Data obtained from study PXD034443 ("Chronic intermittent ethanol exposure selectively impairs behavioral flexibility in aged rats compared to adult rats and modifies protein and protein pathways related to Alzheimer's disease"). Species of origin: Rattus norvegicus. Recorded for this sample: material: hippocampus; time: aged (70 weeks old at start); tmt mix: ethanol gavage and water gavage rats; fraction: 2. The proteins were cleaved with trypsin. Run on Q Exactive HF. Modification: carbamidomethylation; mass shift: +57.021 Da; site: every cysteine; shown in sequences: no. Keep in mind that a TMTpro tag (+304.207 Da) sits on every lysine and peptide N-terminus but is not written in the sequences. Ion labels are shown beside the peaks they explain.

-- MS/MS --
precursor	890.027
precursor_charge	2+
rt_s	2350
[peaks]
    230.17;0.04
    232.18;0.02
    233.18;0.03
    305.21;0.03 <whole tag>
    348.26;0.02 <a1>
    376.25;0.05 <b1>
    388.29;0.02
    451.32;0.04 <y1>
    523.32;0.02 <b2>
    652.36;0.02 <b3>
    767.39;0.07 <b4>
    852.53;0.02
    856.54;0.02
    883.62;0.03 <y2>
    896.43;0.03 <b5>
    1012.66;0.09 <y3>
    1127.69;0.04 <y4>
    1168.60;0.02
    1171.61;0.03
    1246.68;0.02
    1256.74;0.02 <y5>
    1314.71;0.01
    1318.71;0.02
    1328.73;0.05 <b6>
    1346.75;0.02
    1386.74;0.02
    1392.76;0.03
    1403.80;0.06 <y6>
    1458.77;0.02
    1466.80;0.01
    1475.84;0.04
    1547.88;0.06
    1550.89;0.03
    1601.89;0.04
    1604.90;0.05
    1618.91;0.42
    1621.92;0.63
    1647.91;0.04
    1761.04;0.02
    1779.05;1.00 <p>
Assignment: AFEDEKK
Probability correct: 99%
Modified residues: only the fixed ones
Formula: C62[13C]21H134N12[15N]6O23
Calculated monoisotopic mass: 1778.0396 Da
Cleavages seen: 6 of 6
Precursor neutral mass: 1778.039 Da
Residues whose order the peaks leave open: none